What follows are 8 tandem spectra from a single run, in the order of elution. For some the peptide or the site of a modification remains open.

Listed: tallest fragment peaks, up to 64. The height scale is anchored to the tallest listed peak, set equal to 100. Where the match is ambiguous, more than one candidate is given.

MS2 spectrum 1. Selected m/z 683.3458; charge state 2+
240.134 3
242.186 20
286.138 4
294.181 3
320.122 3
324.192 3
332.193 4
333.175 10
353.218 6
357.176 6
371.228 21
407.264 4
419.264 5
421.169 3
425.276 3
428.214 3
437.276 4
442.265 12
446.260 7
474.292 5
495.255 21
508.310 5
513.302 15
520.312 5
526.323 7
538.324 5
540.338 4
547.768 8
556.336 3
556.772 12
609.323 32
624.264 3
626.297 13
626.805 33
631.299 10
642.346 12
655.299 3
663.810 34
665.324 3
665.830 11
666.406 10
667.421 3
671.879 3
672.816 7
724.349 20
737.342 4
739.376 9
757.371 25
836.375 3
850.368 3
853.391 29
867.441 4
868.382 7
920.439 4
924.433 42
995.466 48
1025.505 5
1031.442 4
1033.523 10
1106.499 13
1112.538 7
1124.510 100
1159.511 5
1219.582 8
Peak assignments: 1124.510 (y10), 995.466 (y9), 924.433 (y8), 626.805 (y11^2+), 609.323 (y5), 853.391 (y7), 757.371 (b7), 371.228 (b3), 724.349 (y6), 242.186 (b2), 513.302 (b5), 1106.499 (y10-H2O), 642.346 (b6), 442.265 (b4), 333.175 (y3), 1033.523 (b9), 1219.582 (b11), 446.260 (y4), 353.218 (b3-H2O), 920.439 (b8)
Peptide candidates:
#1 LKQ(deam)AAEDYLGEK (confidence 99%)
Precursor neutral mass: 1364.677 Da

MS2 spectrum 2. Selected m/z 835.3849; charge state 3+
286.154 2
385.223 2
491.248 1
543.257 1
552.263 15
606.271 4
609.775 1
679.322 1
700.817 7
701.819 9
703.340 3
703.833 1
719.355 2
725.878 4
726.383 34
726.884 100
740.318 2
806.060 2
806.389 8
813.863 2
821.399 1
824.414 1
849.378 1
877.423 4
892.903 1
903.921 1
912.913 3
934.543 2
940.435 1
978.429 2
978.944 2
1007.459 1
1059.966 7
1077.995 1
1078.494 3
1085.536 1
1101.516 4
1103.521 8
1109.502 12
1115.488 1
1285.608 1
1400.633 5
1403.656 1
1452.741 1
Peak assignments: 552.263 (y11^2+), 1109.502 (y21^2+), 701.819 (y14^2+), 1103.521 (y11), 806.389 (y8), 1059.966 (y20^2+), 700.817 (b12^2+), 1400.633 (b12), 1101.516 (b9), 877.423 (y9), 606.271 (y6), 1078.494 (b20^2+ isotope), 912.913 (y18^2+), 978.429 (y19^2+), 286.154 (b2), 813.863 (b14^2+), 719.355 (y7), 385.223 (b3), 849.378 (b15^2+), 940.435 (b17-H2O^2+), 543.257 (y11-H2O^2+), 1077.995 (b20^2+), 679.322 (b5), 491.248 (y5), 609.775 (y12^2+), 892.903 (b16^2+), 1285.608 (b11)
Peptide candidates:
#1 VWVYMGDHLPSN(deam)PEASLDAASDK with an M+1 precursor (confidence 90%)
Precursor neutral mass: 2503.133 Da (M+1 peak)

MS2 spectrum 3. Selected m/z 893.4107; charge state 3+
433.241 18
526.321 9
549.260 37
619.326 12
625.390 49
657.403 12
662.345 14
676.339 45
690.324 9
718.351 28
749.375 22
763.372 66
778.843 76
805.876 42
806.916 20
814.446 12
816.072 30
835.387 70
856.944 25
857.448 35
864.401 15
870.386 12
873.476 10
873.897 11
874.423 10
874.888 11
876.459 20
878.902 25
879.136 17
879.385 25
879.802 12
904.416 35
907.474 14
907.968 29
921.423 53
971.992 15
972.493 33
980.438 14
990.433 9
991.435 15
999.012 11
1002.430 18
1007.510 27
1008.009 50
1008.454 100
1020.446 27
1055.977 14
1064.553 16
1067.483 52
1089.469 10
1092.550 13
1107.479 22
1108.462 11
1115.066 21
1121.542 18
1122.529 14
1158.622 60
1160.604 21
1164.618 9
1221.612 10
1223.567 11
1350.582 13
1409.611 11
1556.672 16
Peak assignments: 1008.454 (y10), 921.423 (y9), 1067.483 (b9), 805.876 (y15^2+), 549.260 (y5), 904.416 (b8), 718.351 (b6), 749.375 (y7), 1121.542 (y11), 1556.672 (b13), 864.401 (y8), 991.435 (y10-NH3), 662.345 (y6), 980.438 (y18^2+), 1409.611 (b12), 690.324 (int PMNFIS), 990.433 (y10-H2O)
Peptide candidates:
#1 WLGDFVGEYPMNFISGDSINNSSK with an M+1 precursor (confidence 90%)
Precursor neutral mass: 2677.210 Da (M+1 peak)

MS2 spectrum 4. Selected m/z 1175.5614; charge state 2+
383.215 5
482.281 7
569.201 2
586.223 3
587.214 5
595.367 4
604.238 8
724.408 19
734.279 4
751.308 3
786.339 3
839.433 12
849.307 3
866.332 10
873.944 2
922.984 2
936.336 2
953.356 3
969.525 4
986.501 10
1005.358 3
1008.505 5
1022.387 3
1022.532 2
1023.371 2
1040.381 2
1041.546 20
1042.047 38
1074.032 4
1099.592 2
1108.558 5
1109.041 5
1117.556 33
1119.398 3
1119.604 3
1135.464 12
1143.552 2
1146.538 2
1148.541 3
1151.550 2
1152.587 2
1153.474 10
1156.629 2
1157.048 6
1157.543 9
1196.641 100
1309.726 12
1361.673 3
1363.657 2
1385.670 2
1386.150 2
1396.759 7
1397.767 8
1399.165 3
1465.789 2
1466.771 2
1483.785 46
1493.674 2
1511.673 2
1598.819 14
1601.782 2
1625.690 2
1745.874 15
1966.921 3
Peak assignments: 1196.641 (y10), 1483.785 (y13), 1117.556 (y20^2+), 724.408 (y6), 1745.874 (y15), 1598.819 (y14), 1135.464 (b11-H2O), 839.433 (y7), 1309.726 (y11), 986.501 (y8), 866.332 (b8), 1153.474 (b11), 1397.767 (y12 isotope), 604.238 (b6), 1396.759 (y12), 482.281 (y4), 587.214 (b6-NH3), 1109.041 (y20-NH3^2+), 383.215 (y3), 1008.505 (y18^2+), 1108.558 (y20-H2O^2+), 734.279 (b7-NH3), 1074.032 (y19^2+), 595.367 (y5), 849.307 (b8-NH3), 751.308 (b7), 953.356 (b9), 1966.921 (b18), 1022.387 (b10-H2O), 586.223 (b6-H2O), 1099.592 (y9), 1040.381 (b10), 922.984 (y16^2+), 1493.674 (b14-NH3), 1625.690 (b15), 1465.789 (y13-H2O), 1023.371 (b10-NH3), 1466.771 (y13-NH3), 936.336 (b9-NH3)
Peptide candidates:
#1 DSMGNVFDSSLPLFDEIVAHR with an M+1 precursor (confidence 99%)
Precursor neutral mass: 2349.108 Da (M+1 peak)

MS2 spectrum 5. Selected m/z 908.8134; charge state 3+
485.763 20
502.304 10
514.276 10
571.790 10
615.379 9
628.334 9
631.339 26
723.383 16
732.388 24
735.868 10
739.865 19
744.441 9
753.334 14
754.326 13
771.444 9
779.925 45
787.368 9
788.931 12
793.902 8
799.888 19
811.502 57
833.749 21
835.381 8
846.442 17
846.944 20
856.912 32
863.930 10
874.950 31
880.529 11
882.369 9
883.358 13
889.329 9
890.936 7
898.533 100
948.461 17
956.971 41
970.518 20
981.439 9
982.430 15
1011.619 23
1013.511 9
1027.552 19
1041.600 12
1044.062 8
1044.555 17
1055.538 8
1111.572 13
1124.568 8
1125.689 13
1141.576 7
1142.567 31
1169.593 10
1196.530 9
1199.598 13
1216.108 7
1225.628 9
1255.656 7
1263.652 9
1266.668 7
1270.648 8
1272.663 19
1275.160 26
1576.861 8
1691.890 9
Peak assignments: 898.533 (y8), 811.502 (y7), 956.971 (b17^2+), 856.912 (b15^2+), 1275.160 (b23^2+), 1011.619 (y9), 846.944 (y15-H2O^2+), 799.888 (b14^2+), 948.461 (b17-NH3^2+), 1111.572 (b20^2+), 754.326 (b7-H2O), 1199.598 (b10), 880.529 (y8-H2O), 502.304 (y4), 735.868 (b13^2+), 1225.628 (b22^2+), 1013.511 (b9), 615.379 (y5), 1270.648 (b11)
Peptide candidates:
#1 ASDQELQKLWAEAQNISPVLDIVR with an M+1 precursor (confidence 99%)
Precursor neutral mass: 2723.418 Da (M+1 peak)

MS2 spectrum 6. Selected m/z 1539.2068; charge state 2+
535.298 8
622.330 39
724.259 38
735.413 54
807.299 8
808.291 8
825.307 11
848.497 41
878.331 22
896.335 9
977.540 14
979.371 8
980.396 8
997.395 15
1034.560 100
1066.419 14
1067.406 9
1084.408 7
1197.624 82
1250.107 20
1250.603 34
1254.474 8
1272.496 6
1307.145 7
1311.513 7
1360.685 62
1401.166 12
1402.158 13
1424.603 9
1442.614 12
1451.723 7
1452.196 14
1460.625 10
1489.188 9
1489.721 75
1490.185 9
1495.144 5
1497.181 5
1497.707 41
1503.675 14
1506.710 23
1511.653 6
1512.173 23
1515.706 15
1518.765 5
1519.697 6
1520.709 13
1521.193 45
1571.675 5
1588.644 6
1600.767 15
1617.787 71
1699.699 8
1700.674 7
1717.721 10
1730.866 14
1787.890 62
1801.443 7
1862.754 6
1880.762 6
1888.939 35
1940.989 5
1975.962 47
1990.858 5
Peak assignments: 1034.560 (y9), 1197.624 (y10), 1489.721 (y12), 1617.787 (y13), 1360.685 (y11), 1787.890 (y15), 735.413 (y6), 1975.962 (y17), 848.497 (y7), 622.330 (y5), 724.259 (b6-H2O), 1888.939 (y16), 1250.603 (y22^2+ isotope), 1250.107 (y22^2+), 997.395 (b9-H2O), 1600.767 (y13-NH3), 1730.866 (y14), 977.540 (y8), 1442.614 (b14-H2O), 1401.166 (y25^2+), 825.307 (b7-H2O), 1460.625 (b14), 1717.721 (b16), 896.335 (b8-H2O), 535.298 (y4), 1699.699 (b16-H2O), 1272.496 (b12-H2O)
Peptide candidates:
#1 Q(deam)M(ox)STNYTATSSTGLQEYYGEILSNVFR (confidence 90%)
Precursor neutral mass: 3076.399 Da

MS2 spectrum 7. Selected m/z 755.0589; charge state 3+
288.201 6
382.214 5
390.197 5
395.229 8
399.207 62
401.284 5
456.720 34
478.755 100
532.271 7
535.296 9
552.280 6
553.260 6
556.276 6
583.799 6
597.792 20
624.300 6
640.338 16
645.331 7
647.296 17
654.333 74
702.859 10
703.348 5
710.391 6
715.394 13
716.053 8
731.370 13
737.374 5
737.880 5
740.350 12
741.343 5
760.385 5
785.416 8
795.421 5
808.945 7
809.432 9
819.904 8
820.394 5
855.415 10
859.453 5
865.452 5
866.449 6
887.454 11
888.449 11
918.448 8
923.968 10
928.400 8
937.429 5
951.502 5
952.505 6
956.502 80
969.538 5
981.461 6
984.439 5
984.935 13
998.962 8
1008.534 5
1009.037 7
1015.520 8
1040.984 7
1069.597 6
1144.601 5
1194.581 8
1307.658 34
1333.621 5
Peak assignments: 478.755 (y8^2+), 956.502 (y8), 654.333 (b11^2+), 1307.658 (b11), 597.792 (b10^2+), 647.296 (y5), 923.968 (b16^2+), 702.859 (b12^2+), 535.296 (y9^2+), 1194.581 (b10), 808.945 (b14^2+), 532.271 (y4), 645.331 (b11-H2O^2+), 1069.597 (y9), 866.449 (b15^2+), 859.453 (y7), 760.385 (y6)
Peptide candidates:
#1 YAN(deam)EALLRDFLPVLDN(deam)LER (confidence 80%)
Precursor neutral mass: 2262.155 Da

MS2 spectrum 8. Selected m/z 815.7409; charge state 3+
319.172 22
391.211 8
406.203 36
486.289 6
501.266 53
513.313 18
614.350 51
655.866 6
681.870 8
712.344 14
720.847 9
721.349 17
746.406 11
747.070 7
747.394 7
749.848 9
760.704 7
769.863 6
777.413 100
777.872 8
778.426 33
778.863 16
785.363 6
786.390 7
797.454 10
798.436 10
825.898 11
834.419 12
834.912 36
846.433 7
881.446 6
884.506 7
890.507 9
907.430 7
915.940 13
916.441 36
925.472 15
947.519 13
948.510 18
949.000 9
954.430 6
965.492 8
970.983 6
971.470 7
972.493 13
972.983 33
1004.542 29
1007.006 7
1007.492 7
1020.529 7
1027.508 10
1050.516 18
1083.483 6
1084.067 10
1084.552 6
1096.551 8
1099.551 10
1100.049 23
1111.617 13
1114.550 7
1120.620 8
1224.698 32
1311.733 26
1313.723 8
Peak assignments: 777.413 (y7), 501.266 (y5), 614.350 (y6), 916.441 (b17^2+), 834.912 (b16^2+), 972.983 (b18^2+), 1004.542 (y10), 1100.049 (y21^2+), 1050.516 (y20^2+), 721.349 (b13^2+), 925.472 (y18^2+), 712.344 (b13-H2O^2+), 947.519 (y9), 825.898 (b16-H2O^2+), 890.507 (y8), 749.848 (b14^2+), 681.870 (y13^2+), 1114.550 (b21^2+), 846.433 (y16^2+), 907.430 (b17-H2O^2+), 1007.006 (y19^2+), 769.863 (b15-NH3^2+), 1083.483 (b10)
Peptide candidates:
#1 VFVSYSAEAEKTQ(deam)GGLYIPDAAK (confidence 95%)
Precursor neutral mass: 2444.201 Da

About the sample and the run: Enzyme used for proteolysis: trypsin. MS/MS on LTQ Orbitrap Velos, fragmentation by CID.